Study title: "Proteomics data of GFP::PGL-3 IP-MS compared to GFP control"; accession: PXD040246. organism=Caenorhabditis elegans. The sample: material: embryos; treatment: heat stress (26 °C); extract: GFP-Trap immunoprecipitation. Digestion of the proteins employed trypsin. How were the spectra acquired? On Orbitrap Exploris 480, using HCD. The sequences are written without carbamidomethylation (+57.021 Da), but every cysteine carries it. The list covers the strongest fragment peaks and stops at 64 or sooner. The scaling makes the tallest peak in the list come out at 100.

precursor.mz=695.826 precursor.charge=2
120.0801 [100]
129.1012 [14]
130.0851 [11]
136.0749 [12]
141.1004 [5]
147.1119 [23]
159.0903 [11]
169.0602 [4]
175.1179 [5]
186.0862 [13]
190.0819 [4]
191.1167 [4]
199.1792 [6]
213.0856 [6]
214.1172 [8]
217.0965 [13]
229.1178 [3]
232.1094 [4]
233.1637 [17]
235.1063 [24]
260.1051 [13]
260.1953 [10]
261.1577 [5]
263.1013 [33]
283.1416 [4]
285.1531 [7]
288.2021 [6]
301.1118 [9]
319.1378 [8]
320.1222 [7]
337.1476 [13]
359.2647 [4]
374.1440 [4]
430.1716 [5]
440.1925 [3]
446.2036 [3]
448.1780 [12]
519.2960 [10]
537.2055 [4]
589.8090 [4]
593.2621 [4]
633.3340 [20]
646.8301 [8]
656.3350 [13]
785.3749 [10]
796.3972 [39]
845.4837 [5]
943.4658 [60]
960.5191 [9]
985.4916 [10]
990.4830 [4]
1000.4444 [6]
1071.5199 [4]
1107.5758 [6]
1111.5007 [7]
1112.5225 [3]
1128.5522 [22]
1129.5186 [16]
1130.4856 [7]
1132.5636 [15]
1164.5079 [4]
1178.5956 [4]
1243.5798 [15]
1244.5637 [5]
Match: FDGQFYNCVIK
Probability: 99%
Also possible: none found
Modifications: only the fixed ones | Elemental formula: C64H91N15O18S | Theoretical neutral mass: 1389.6387 Da | Explained intensity: 64% | Bonds covered: 10 of 10 | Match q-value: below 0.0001 | Protein: Queuosine 5'-phosphate N-glycosylase/hydrolase (C11D2.4, O45069) | Species: Caenorhabditis elegans | Precursor neutral mass: 1389.637 Da | Residues the ladder does not order: none
Peak labels:
| m/z | ion |
|---|---|
| 120.0801 | immonium F |
| 129.1012 | y1-H2O |
| 130.0851 | y1-NH3 |
| 136.0749 | immonium Y |
| 147.1119 | y1 |
| 186.0862 | int GQ |
| 232.1094 | int CV-CO |
| 235.1063 | a2 |
| 260.1051 | int CV |
| 260.1953 | y2 |
| 263.1013 | b2 |
| 301.1118 | int DGQ |
| 320.1222 | b3 |
| 359.2647 | y3 |
| 374.1440 | int NCV |
| 430.1716 | b4-H2O |
| 448.1780 | b4 |
| 519.2960 | y4 |
| 537.2055 | int YNCV |
| 633.3340 | y5 |
| 796.3972 | y6 |
| 943.4658 | y7 |
| 1071.5199 | y8 |
| 1111.5007 | y9-NH3 |
| 1128.5522 | y9 |
| 1243.5798 | y10 |